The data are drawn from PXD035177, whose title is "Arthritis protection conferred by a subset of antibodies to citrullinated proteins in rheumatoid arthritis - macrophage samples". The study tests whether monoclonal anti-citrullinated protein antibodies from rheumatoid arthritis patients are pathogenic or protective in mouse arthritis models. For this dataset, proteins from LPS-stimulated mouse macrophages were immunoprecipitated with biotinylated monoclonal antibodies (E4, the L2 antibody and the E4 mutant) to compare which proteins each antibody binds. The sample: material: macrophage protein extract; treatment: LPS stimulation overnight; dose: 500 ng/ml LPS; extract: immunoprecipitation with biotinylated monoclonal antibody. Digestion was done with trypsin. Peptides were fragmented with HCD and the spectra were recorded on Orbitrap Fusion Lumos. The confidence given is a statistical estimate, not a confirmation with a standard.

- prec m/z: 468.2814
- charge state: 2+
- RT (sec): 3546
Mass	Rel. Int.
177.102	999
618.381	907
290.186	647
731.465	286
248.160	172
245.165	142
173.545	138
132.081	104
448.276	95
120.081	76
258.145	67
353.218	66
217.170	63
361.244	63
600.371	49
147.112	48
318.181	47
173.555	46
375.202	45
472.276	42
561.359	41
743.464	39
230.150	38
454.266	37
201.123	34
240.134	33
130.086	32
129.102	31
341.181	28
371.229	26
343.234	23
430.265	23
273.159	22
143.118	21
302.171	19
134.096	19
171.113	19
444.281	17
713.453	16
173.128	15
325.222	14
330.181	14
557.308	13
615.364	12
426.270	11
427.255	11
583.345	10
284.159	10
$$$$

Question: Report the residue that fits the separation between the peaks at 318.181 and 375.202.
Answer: Spacing 57.021 -> glycine (G), residue mass 57.021.

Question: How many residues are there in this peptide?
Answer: 8 residues.

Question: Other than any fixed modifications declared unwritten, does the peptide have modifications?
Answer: Yes. Modification(s): carbamidomethylation on the N-terminus.

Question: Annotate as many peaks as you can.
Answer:
147.112 y1 +K
248.160 y2 +T
361.244 y3 +L
448.276 y4 +S
561.359 y5 +L
618.381 y6 +G
731.465 y7 +L
318.181 b2 +[Carbamidomethyl]-FL
375.202 b3 +G
129.102 y1-H2O
130.086 y1-NH3
230.150 y2-H2O
343.234 y3-H2O
430.265 y4-H2O
600.371 y6-H2O
713.453 y7-H2O
557.308 b5-H2O
177.102 a1
290.186 a2
143.118 int(LG-CO)
171.113 int(LG)
173.128 int(LS-CO)
201.123 int(LS)
240.134 int(GLS-H2O)
258.145 int(GLS)
284.159 int(SLT-H2O)
302.171 int(SLT)
371.229 int(LGLS)
120.081 immonium F

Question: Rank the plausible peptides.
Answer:
* [Carbamidomethyl]-FLGLSLTK | probable, 85%

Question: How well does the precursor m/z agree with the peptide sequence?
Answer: Computed m/z 468.2817, giving -0.6 ppm error.

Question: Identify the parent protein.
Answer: Cis-aconitate decarboxylase (Acod1, P54987), residues 176 to 183.